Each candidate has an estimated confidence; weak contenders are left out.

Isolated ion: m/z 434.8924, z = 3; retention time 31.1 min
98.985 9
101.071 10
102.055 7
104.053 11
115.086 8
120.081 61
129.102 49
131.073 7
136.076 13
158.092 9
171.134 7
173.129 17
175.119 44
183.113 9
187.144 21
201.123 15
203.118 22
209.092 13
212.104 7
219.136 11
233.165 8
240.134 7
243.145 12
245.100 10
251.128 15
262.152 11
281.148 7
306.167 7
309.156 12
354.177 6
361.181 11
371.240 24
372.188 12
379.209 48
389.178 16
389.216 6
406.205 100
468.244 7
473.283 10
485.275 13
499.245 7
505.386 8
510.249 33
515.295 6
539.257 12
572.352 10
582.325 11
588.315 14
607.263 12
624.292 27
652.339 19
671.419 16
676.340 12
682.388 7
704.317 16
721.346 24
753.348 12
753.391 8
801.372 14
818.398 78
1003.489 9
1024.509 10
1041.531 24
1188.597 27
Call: LNKEPPNMGFR (confidence 99%)
Modifications: none
Calculated monoisotopic mass: 1301.6550 Da
Mass error: +0.3 ppm
Matched intensity: 41%
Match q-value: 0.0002
Precursor neutral mass: 1301.655 Da
Interpreted peaks: imm E at 102.06, imm M at 104.05, imm F at 120.08, y1-NH3+ at 158.09, y1+ at 175.12, internal-PPN at 309.16, internal-NKE-H2O at 354.18, y6++ at 361.18, internal-NKE at 372.19, y3+ at 379.21, b4-NH3+ at 468.24, b4+ at 485.28, y4+ at 510.25, b5+ at 582.33, y5-NH3+ at 607.26, y5+ at 624.29, y6-NH3+ at 704.32, y6+ at 721.35, y7-NH3+ at 801.37, y7+ at 818.40

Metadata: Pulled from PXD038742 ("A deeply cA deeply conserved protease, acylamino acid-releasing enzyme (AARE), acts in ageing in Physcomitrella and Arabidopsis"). Protease used: trypsin. Measured on Q Exactive.